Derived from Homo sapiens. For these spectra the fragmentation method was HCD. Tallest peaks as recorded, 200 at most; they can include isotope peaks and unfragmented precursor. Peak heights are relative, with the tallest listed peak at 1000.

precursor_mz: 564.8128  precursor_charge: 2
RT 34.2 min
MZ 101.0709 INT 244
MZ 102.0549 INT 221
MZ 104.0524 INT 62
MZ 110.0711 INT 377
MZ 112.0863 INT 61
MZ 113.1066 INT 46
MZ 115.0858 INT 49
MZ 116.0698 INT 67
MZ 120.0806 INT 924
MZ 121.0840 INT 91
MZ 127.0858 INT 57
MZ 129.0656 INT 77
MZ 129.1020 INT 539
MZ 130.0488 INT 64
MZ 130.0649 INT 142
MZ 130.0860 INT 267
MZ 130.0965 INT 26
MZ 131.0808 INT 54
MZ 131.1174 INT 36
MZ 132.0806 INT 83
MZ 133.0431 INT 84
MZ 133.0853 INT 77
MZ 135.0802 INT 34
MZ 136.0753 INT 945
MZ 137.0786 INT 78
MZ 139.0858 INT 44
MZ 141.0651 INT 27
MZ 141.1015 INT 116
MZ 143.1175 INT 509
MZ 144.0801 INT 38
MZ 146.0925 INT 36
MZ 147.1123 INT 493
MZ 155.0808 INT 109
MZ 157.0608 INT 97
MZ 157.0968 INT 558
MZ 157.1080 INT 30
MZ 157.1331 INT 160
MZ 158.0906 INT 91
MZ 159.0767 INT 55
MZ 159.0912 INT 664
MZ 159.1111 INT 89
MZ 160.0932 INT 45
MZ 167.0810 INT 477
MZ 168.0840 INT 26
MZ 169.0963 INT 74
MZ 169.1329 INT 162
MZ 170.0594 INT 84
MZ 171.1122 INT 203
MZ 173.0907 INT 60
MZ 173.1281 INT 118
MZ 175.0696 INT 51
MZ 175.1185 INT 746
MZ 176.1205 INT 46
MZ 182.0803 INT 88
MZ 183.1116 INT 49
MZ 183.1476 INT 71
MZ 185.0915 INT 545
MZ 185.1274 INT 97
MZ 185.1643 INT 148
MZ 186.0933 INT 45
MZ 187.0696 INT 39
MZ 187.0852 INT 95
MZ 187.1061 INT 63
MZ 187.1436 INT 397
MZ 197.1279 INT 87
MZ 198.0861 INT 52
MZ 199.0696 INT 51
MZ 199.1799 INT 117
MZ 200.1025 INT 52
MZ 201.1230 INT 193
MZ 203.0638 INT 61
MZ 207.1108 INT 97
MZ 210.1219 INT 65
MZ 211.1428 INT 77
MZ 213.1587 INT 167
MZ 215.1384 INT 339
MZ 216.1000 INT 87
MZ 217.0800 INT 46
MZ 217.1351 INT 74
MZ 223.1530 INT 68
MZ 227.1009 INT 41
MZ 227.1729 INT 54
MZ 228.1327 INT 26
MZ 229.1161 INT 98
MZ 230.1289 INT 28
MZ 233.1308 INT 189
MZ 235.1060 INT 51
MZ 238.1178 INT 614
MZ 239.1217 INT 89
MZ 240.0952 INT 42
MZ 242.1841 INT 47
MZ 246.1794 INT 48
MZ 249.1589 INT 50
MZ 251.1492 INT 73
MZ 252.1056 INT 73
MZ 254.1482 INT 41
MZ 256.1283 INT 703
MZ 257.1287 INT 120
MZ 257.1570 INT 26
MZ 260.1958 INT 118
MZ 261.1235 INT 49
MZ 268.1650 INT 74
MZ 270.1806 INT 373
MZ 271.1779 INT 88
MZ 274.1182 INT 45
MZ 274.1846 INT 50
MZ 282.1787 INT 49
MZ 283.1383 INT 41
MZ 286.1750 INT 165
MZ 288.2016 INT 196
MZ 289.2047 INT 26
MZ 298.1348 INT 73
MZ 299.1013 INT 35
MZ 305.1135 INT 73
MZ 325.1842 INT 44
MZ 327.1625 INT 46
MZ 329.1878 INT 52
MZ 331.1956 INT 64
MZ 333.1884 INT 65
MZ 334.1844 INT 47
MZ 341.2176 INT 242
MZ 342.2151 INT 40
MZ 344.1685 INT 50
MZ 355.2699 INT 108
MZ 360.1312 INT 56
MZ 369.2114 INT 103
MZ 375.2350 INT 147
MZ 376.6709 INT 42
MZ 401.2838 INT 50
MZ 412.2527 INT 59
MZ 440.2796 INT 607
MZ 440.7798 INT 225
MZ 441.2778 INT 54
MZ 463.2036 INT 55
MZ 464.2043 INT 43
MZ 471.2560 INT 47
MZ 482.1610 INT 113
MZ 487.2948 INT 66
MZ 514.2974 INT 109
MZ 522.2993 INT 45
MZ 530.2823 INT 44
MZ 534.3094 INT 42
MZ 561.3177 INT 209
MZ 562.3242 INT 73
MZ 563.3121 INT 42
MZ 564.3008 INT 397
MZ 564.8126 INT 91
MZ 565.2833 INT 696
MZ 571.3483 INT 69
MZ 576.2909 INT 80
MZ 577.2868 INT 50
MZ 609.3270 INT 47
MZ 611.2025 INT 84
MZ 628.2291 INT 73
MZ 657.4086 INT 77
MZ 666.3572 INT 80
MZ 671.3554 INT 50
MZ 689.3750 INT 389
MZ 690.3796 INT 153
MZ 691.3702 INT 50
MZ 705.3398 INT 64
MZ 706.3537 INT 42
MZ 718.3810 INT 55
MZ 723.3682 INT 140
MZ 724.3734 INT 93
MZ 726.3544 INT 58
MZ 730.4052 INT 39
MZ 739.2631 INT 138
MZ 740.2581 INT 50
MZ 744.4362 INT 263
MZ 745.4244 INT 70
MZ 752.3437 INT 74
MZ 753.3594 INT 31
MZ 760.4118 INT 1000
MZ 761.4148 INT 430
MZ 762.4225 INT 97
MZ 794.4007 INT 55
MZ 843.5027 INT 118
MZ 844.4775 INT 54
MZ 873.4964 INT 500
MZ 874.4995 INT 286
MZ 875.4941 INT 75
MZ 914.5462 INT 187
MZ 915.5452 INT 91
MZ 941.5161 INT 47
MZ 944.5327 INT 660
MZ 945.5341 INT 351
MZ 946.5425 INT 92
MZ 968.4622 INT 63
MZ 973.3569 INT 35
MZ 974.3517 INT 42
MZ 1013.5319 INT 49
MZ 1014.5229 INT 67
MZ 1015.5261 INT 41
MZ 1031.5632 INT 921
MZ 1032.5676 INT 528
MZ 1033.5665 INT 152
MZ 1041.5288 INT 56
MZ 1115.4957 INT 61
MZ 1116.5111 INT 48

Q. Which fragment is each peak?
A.
101.0709,Imm-Q
112.0863,Imm-R-NH3
133.0431,Imm-C(cam)
157.0968,a2
157.1080,y1-H2O
158.0906,y1-NH3
167.0810,b2-H2O
168.0840,b2-H2O isotope
175.1185,y1
176.1205,y1 isotope
185.0915,b2
186.0933,b2 isotope
228.1327,a3
238.1178,b3-H2O
239.1217,b3-H2O isotope
256.1283,b3
257.1287,b3 isotope
271.1779,y2-NH3
288.2016,y2
289.2047,y2 isotope
341.2176,a4
360.1312,AQC[Carbamidomethyl] internal
369.2114,b4
401.2838,y3
561.3177,y4
562.3242,y4 isotope
564.8126,precursor²⁺
689.3750,y5
690.3796,y5 isotope
760.4118,y6
761.4148,y6 isotope
762.4225,y6 2nd isotope
873.4964,y7
874.4995,y7 isotope
944.5327,y8
945.5341,y8 isotope
946.5425,y8 2nd isotope
1031.5632,y9
1032.5676,y9 isotope
1033.5665,y9 2nd isotope

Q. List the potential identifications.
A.
  PSALAQC[Carbamidomethyl]LLR [99%]

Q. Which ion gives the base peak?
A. Identity of m/z 760.4118: y6 - the last 6 residues (AQCLLR), charge 1+.